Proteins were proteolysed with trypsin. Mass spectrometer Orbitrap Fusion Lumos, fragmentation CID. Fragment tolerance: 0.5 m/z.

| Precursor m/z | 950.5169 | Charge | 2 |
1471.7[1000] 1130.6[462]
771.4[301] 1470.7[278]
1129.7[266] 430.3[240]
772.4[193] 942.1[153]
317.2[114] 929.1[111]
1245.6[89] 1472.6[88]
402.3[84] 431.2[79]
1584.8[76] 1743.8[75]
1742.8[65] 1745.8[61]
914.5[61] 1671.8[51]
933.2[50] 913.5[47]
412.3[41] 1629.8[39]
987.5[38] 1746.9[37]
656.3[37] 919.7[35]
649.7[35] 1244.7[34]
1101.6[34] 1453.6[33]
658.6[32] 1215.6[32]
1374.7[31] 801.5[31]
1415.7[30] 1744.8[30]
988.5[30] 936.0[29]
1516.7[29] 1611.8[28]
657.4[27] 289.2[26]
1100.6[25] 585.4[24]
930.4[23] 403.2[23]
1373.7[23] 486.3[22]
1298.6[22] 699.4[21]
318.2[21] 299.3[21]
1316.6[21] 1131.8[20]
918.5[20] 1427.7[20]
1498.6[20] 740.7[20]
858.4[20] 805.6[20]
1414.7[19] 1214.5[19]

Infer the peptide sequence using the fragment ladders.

The precursor appears at m/z 950.5169 with charge 2+; its neutral mass is 1899.019 Da.

Take water plus a proton (19.018) as the start and read the y series from the C-terminus:
y? 486.3: +467.3 = an open gap
y? 585.4: +99.1 = V
y? 913.5: +328.1 = an open gap
y? 1129.7: +216.2 = a gap (could be D + T, or E + S, in either order)
y? 1244.7: +115.0 = D
y? 1373.7: +129.0 = E
y? 1470.7: +97.0 = P
Gap from the last y ion to MH+: 429.3 = a gap (could be A + E, or L/I + S, or T + V, after taking off the terminal +229.16, in either order)

The b ladder begins at 1.007 (a proton) and is read from the N-terminus:
b1 317.2: +316.2 = S with the terminal +229.16
b2 430.3: +113.1 = L/I
b4 656.3: +226.0 = a gap (could be E + P, or L/I + L/I, in either order)
b5 771.4: +115.1 = D
b6 858.4: +87.0 = S
b7 987.5: +129.1 = E
b8 1100.6: +113.1 = L/I
b? 1414.7: +314.1 = a gap (could be Q + W, in either order)
(MH+ - H2O) less the final b ion: 467.3 = an open gap

Across the two ladders, b 1100.6 to the complement of y 585.4: 215.0 = a gap (could be N + T, or Q + S, in either order)

Combined: (tmt)-SLPEDSEL(215.0 Da)V(467.3 Da). These steps give only the mass of each gap. L = Leu or Ile.

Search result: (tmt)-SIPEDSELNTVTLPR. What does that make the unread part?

The gap of 215.0 is NT, calculated 215.091.
The gap of 467.3 is TLPR, calculated 467.286.
The whole peptide comes to 1899.015 Da, against 1899.019 measured.

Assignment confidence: confident
Fragment matches:
mz,ion
486.3,y4
585.4,y5 +V
913.5,y8 +LNT
1129.7,y10 +SE
1244.7,y11 +D
1373.7,y12 +E
1470.7,y13 +P
317.2,b1 +(tmt)-S
430.3,b2 +I
656.3,b4 +PE
771.4,b5 +D
858.4,b6 +S
987.5,b7 +E
1100.6,b8 +L
1414.7,b11 +NTV
1453.6,y13-NH3
412.3,b2-H2O
1298.6,b10-NH3
1611.8,b13-NH3
289.2,a1
402.3,a2
431.2,b2 iso1
772.4,b5 iso1
988.5,b7 iso1